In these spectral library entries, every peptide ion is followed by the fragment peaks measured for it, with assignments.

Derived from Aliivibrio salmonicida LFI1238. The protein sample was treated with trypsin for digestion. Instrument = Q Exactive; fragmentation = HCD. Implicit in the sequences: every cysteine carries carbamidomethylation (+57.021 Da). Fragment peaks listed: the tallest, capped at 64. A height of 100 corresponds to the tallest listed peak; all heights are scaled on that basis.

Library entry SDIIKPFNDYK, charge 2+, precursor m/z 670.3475
102.0553	7	?
110.0715	16	?
115.0504	3	?
120.0809	26	imm. F
129.1023	100	y(1)-H2O
130.0863	19	y(1)-NH3
132.0766	9	?
133.0431	4	?
136.0756	26	imm. Y
141.1021	4	?
143.1178	6	?
147.1127	32	y(1)
155.0813	4	?
157.0607	5	?
157.1335	3	?
169.0971	6	?
169.1334	25	?
171.1126	4	?
173.0919	11	?
175.0713	4	a(2)
175.1188	5	?
185.1284	4	?
185.1647	7	?
187.0714	3	?
187.1440	7	?
197.1282	21	?
199.1802	14	?
201.0868	28	?
201.1234	5	?
203.0659	11	b(2)
204.1341	5	?
215.1391	6	?
218.1503	7	?
227.1744	5	?
229.1174	4	?
239.1138	3	?
240.1337	7	?
242.1860	10	?
268.1651	3	?
272.1242	6	?
275.0807	4	?
288.1548	10	a(3)
292.1646	4	y(2)-H2O
296.1971	6	?
305.1813	3	?
310.1758	35	y(2)
316.1500	48	b(3)
359.0285	4	?
361.0249	6	?
425.2386	9	?
429.2336	5	b(4)
456.2345	4	y(7)++
474.1983	14	int. PFND
533.8111	5	?
534.3122	6	?
602.2932	4	?
642.3818	10	?
765.3564	5	y(6)-H2O
771.4227	3	?
783.3661	37	y(6)
870.4902	7	?
911.4614	13	y(7)
1024.5415	4	y(8)
1030.5175	3	b(9)
How sure: 0.99

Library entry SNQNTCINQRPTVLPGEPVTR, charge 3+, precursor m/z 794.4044
174.0877	4	a(2)
175.1189	14	y(1)
181.0974	4	?
185.0556	8	b(2)-NH3
198.0878	4	int. NT-H2O
202.0822	28	b(2)
216.0983	4	int. NT
219.1085	8	?
225.0981	4	?
226.0822	11	?
243.1087	16	int. NQ
259.1401	5	y(2)-NH3
280.1658	5	int. PTV-H2O
284.1238	10	int. PGE
295.1040	4	?
296.0881	4	?
298.1761	5	int. PTV
312.1307	5	b(3)-H2O
313.1141	20	b(3)-NH3
326.1457	4	int. QNT-H2O
327.1294	5	?
330.1407	17	b(3)
344.1573	4	int. QNT
365.1097	4	?
378.2057	24	y(7)++
382.1349	5	?
399.2096	5	int. NQR
410.1290	5	?
427.1576	6	b(4)-NH3
434.7480	3	y(8)++
444.1835	5	b(4)
455.2610	6	y(4)-NH3
472.2880	46	y(4)
528.2043	6	b(5)-NH3
545.2316	6	b(5)
658.3517	10	y(6)
661.3820	18	y(12)++
715.7032	6	?
716.8981	4	y(13)-NH3++
721.3754	15	?
725.4131	13	y(13)++
738.3804	5	y(7)-NH3
755.4041	100	y(7)
777.3788	4	?
782.4330	50	y(14)++
788.7299	4	p-NH3+++
809.4609	5	?
838.9753	28	y(15)++
868.4882	19	y(8)
910.4817	4	y(16)-NH3++
918.9910	53	y(16)++
960.5100	5	y(17)-H2O++
967.5522	5	y(9)
969.5145	54	y(17)++
1010.0142	4	?
1017.5292	9	y(18)-H2O++
1018.0257	28	y(18)-NH3++
1026.5363	74	y(18)++
1073.5425	6	?
1082.0553	17	y(19)-NH3++
1090.5641	17	y(19)++
1144.5615	7	?
1153.0718	12	?
1165.6573	27	y(11)
How sure: 0.99

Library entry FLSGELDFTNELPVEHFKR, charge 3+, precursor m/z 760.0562
157.1336	9	?
169.1337	4	int. PV-CO
175.1190	17	y(1)
185.1286	7	?
187.0714	6	int. GE
187.1441	14	?
197.1285	6	int. PV
201.1235	5	int. LS
214.1551	3	?
215.1391	7	int. EL-CO
216.0979	5	int. TN
225.1235	3	int. EL-H2O
233.1649	100	a(2)
235.1078	4	int. DF-CO
243.1340	5	int. EL
244.0928	6	int. NE
256.0928	4	int. SGE-H2O
261.1598	29	b(2)
263.1026	4	int. DF
274.1033	22	int. SGE
274.1873	4	?
303.2138	6	y(2)
313.1869	13	?
345.1398	6	int. TNE
348.1915	5	b(3)
357.1768	3	int. NEL
369.1769	3	?
387.1861	5	int. LSGE
450.2823	8	y(3)
456.7563	10	y(7)++
484.2039	4	?
492.2090	4	int. FTNE
502.2147	6	?
513.2990	3	y(8)++
521.2755	5	?
587.3414	19	y(4)
607.2361	5	?
685.3649	6	y(11)++
716.3834	11	y(5)
738.3933	4	int. PVEHFK
764.3891	3	?
778.4133	6	?
815.4535	5	y(6)
816.4063	7	y(13)++
864.4478	4	y(14)-NH3++
872.9553	7	y(14)++
891.4976	3	?
895.4811	4	y(7)-NH3
912.5049	95	y(7)
965.9871	5	y(16)++
978.5117	3	?
979.0007	6	?
993.4115	5	?
1000.9929	6	y(17)-NH3++
1009.5022	20	y(17)++
1025.5890	20	y(8)
1093.5581	9	?
1154.6332	9	y(9)
1206.6443	5	?
1268.6760	13	y(10)
1369.7241	13	y(11)
1516.7930	5	y(12)
1631.8170	4	y(13)
1632.8181	5	y(13) isotope
How sure: 0.99

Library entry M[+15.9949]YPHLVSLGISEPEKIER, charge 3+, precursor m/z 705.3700
147.1128	4	?
166.0610	8	?
173.1284	6	int. SL-CO
175.1189	24	y(1)
189.0869	5	int. SE-CO
199.1076	7	int. EP-CO
199.1803	4	?
201.1232	6	int. SL
207.1240	10	int. PH-CO
217.0817	7	int. SE
219.1127	20	?
223.1551	4	int. HL-CO
227.1025	11	int. EP
235.1188	46	int. PH
240.1341	10	int. EK-H2O
251.1500	8	int. HL
258.1446	9	int. EK
283.1109	42	a(2)
304.1615	6	y(2)
311.1056	6	b(2)
348.2028	10	int. PHL
355.1972	7	int. PEK
378.2134	5	?
386.2212	52	y(6)++
417.2455	12	y(3)
441.7375	12	y(7)-H2O++
447.2713	6	int. PHLV
475.7588	4	?
494.2591	10	y(8)++
507.7570	5	b(9)++
545.2184	6	b(4)
545.3406	25	y(4)
569.6525	7	y(15)+++
569.9871	8	y(15)+++ isotope
579.3125	7	y(10)++
594.3018	4	b(5)-CH4SO
602.0038	14	y(16)+++
630.3073	7	a(5)
658.3014	9	b(5)
674.3828	13	y(5)
679.3698	5	y(12)++
684.3695	4	?
728.9031	7	y(13)++
754.4108	4	y(6)-NH3
757.3685	11	b(6)
771.4349	100	y(6)
785.4461	7	y(14)++
785.9463	9	y(14)++ isotope
826.3899	7	b(7)-H2O
844.4019	10	b(7)
853.9752	4	y(15)++
900.4777	13	y(7)
902.5005	12	y(16)++
931.5167	4	?
950.5093	8	b(9)-CH4SO
957.4853	5	b(8)
987.5101	52	y(8)
1014.5071	31	b(9)
1100.5945	5	y(9)
1127.5920	5	b(10)
1157.6166	18	y(10)
1357.7317	10	y(12)
1456.8025	6	y(13)
1457.8042	6	y(13) isotope
How sure: 0.99

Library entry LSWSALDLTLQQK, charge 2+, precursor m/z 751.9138
110.0715	10	?
120.0809	23	?
129.0659	3	?
129.1023	12	y(1)-H2O
130.0651	18	?
130.0863	6	y(1)-NH3
132.0808	7	?
136.0756	10	?
147.1127	10	y(1)
155.1177	10	?
157.1335	4	int. AL-CO
159.0777	4	int. SA
159.0916	100	imm. W
173.1284	10	a(2)
183.1127	4	b(2)-H2O
185.1283	4	int. AL
187.0864	7	?
187.1440	5	int. LT-CO
197.1282	3	int. LT-H2O
201.1232	14	b(2)
215.1389	5	int. LT
219.1160	14	?
221.1284	7	?
229.1179	4	int. LD
240.1341	4	?
242.1497	4	int. LQ
244.0925	4	?
245.0766	3	?
246.1234	10	int. SW-CO
247.1109	6	?
249.1232	4	?
254.1495	3	int. SAL-H2O
256.1076	8	int. SW-H2O
257.0919	4	?
257.1240	4	int. QQ
257.1603	6	y(2)-H2O
258.1445	11	y(2)-NH3
272.1602	3	int. SAL
274.1181	14	int. SW
275.1710	8	y(2)
284.1717	5	?
285.1341	3	?
300.1548	3	int. ALD
312.1548	5	int. DLT-H2O
327.1451	8	?
330.1653	4	int. DLT
341.1808	3	?
343.1401	4	?
360.1946	4	?
369.1945	7	b(3)-H2O
385.2191	11	y(3)-H2O
386.2025	13	y(3)-NH3
403.2296	8	y(3)
414.1766	8	?
425.2390	4	?
456.2241	4	b(4)-H2O
516.3137	10	y(4)
527.2608	4	b(5)-H2O
617.3611	13	y(5)
730.4449	10	y(6)
845.4717	17	y(7)
958.5557	14	y(8)
1029.5931	10	y(9)
1116.6255	13	y(10)
How sure: 0.99